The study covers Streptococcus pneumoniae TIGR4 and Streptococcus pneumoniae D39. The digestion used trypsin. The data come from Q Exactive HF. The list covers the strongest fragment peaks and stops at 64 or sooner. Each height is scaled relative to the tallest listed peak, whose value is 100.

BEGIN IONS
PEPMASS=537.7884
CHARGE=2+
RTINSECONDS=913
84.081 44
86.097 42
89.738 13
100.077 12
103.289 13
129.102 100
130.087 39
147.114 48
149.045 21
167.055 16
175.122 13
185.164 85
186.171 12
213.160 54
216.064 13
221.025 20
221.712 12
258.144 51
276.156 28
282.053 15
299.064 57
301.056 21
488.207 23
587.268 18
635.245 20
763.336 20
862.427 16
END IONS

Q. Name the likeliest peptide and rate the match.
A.
1. VLVKDEDEK [firm, 99%]

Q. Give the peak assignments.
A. 84.081 [immonium K-NH3]; 86.097 [immonium L/I]; 129.102 [y(1)-H2O]; 130.087 [y(1)-NH3]; 147.114 [y(1)]; 185.164 [a(2)]; 213.160 [b(2)]; 258.144 [y(2)-H2O]; 276.156 [y(2)]; 635.245 [y(5)]; 763.336 [y(6)]; 862.427 [y(7)]

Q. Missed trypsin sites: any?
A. 1 left uncut: after K4.

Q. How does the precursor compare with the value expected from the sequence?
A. theoretical_mz=537.7875; error=+1.7 ppm.

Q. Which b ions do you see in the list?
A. b2.

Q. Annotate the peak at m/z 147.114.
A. The signal at m/z 147.114 is annotated y(1): the last residue (K), charge 1+.